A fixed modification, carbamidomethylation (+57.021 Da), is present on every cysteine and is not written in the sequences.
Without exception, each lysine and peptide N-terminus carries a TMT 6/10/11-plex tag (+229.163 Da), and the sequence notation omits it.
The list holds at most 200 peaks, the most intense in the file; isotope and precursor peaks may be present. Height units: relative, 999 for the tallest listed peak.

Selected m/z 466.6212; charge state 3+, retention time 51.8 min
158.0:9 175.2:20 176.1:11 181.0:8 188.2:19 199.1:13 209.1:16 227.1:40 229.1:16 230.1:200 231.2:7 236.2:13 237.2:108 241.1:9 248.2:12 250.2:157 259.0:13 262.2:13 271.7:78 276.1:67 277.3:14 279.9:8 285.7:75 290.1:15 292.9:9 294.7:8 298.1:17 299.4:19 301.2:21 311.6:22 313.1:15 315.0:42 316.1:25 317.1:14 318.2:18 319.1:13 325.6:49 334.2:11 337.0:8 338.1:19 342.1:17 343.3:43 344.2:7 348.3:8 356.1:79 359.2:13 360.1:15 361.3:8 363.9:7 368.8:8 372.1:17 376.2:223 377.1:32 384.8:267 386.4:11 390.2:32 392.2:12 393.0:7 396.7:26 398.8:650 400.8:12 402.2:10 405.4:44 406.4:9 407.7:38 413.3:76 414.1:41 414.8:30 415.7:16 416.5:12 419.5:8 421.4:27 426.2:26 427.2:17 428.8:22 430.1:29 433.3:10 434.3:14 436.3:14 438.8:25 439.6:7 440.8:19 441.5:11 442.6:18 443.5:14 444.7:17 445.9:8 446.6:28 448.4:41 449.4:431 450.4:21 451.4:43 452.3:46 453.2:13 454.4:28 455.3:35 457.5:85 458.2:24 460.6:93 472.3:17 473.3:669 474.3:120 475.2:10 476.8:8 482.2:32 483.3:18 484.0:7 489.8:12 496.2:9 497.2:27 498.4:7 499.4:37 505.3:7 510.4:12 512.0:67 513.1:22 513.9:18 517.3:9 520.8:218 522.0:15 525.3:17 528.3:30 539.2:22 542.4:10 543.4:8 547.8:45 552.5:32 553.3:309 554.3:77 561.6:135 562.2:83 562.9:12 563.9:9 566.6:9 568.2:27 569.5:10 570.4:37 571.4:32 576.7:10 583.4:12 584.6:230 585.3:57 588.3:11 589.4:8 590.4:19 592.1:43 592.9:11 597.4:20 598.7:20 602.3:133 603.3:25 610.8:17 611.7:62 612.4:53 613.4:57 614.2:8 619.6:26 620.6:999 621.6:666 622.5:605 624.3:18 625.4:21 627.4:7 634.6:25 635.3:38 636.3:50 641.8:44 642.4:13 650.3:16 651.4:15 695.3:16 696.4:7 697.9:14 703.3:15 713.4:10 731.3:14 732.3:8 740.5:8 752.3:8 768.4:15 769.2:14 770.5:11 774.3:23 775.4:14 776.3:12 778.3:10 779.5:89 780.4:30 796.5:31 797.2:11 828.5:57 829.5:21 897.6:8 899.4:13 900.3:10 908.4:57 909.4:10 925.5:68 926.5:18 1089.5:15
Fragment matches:
376.2 → y1+
473.3 → y2+
237.2 → y2++
602.3 → y3+
828.5 → y5+
414.8 → y5++
528.3 → y7++
343.3 → b1+
499.4 → b2+
250.2 → b2++
570.4 → b3+
796.5 → b5+
398.8 → b5++
925.5 → b6+
553.3 → b3-NH3+
779.5 → b5-NH3+
460.6 → p-H2O+++
377.1 → y1+ 13C
474.3 → y2+ 13C
554.3 → b3-NH3+ 13C
603.3 → y3+ 13C
780.4 → b5-NH3+ 13C
829.5 → y5+ 13C
926.5 → b6+ 13C
Sequences that fit:
1. IRAPEEPK (0.95)
Elemental formula: C57[13C]8H110N14[15N]2O17
Monoisotopic mass: 1396.8444 Da
Bond coverage: 6 of 7
Protein: Titin (Ttn, A2ASS6)
Position in protein: 11417-11424
Neutral mass: 1396.842 Da

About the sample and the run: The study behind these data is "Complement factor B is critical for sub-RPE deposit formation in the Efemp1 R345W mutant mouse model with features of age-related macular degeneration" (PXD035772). Species sampled: Mus musculus. Whole eyes minus lens; reduction, alkylation, ethanol-chloroform precipitation, trypsin digestion, TMT11 labelling, pooled, high-pH reversed-phase fractionation into 12 fractions, SPS-MS3 on Orbitrap Fusion Lumos. Proteins were proteolysed with trypsin. The spectra come from Orbitrap Fusion Lumos, and fragmentation was by CID. Fragment tolerance: 0.5 m/z.